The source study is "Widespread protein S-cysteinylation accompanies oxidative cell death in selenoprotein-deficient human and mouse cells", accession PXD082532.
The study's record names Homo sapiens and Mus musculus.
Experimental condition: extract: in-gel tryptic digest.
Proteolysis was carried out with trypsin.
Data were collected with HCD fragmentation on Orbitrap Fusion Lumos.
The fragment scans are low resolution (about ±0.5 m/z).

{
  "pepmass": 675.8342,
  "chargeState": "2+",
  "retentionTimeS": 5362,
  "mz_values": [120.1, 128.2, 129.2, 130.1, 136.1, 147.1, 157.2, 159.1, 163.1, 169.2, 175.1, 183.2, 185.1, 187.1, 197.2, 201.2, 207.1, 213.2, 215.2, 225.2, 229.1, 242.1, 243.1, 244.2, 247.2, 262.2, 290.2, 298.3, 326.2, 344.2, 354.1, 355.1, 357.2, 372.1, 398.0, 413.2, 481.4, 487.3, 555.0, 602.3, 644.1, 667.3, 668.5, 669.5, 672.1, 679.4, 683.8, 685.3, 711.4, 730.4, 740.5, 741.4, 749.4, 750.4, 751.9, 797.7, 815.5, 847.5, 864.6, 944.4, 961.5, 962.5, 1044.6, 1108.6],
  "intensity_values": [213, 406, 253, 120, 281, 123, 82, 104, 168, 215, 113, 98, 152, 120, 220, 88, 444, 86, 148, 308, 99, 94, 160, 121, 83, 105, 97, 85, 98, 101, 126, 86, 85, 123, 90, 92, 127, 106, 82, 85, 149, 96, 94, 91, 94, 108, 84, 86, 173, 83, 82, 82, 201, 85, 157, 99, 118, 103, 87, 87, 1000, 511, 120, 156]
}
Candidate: (ac)-ISM(ox)PDFDLNLK
Confidence: favoured, 80%
Close rivals: none of these - outside chance, 20%
Matched peaks:
ion	m/z
imm F	120.1
a1	128.2
y1	147.1
a2	215.2
b2-H2O	225.2
b2	243.1
y3-NH3	357.2
b3-H2O	372.1
y8++	481.4
b4 or y4	487.3
y9++	555.0
b5 or y5	602.3
y6	749.4
y6 M+1	750.4
y7-NH3	847.5
y7	864.6
y8-NH3	944.4
y8	961.5
y8 M+1	962.5
y9	1108.6